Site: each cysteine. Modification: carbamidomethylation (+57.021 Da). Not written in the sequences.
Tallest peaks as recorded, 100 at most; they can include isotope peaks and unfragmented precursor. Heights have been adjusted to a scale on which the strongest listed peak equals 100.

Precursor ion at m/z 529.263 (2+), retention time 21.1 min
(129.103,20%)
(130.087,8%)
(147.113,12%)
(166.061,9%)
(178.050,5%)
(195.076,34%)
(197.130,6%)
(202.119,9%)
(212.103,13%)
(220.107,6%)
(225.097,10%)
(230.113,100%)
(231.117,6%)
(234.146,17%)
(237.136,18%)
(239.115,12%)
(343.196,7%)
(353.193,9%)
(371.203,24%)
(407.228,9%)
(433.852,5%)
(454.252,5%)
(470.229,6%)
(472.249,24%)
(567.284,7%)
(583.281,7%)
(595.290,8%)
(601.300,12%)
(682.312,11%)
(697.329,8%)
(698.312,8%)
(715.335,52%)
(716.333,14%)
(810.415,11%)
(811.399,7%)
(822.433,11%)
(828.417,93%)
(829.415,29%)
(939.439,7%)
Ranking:
1) TQLNETHSK	probable, 90%
Molecular formula: C43H72N14O17; Theoretical neutral mass: 1056.5200 Da; Cleavages seen: 7 of 8; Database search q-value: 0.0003; Protein's organism: Rattus norvegicus; Residues the ladder does not order: T1-Q2
Interpreted peaks:
m/z 129.10: y(1)-H2O
m/z 130.09: y(1)-NH3
m/z 147.11: y(1)
m/z 202.12: a(2)
m/z 212.10: b(2)-H2O
m/z 225.10: internal HS
m/z 230.11: b(2)
m/z 231.12: b(2) iso1
m/z 234.15: y(2)
m/z 239.12: internal TH
m/z 343.20: b(3)
m/z 353.19: y(3)-H2O
m/z 371.20: y(3)
m/z 470.23: y(8)-NH3++
m/z 472.25: y(4)
m/z 583.28: y(5)-H2O
m/z 601.30: y(5)
m/z 697.33: y(6)-H2O
m/z 698.31: y(6)-NH3
m/z 715.34: y(6)
m/z 716.33: y(6) iso1
m/z 810.42: y(7)-H2O
m/z 811.40: y(7)-NH3
m/z 828.42: y(7)
m/z 829.42: y(7) iso1
m/z 939.44: y(8)-NH3

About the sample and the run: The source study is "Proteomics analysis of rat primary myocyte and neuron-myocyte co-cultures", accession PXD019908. Sample from Rattus norvegicus. Protease used: trypsin. Acquisition instrument: Q Exactive.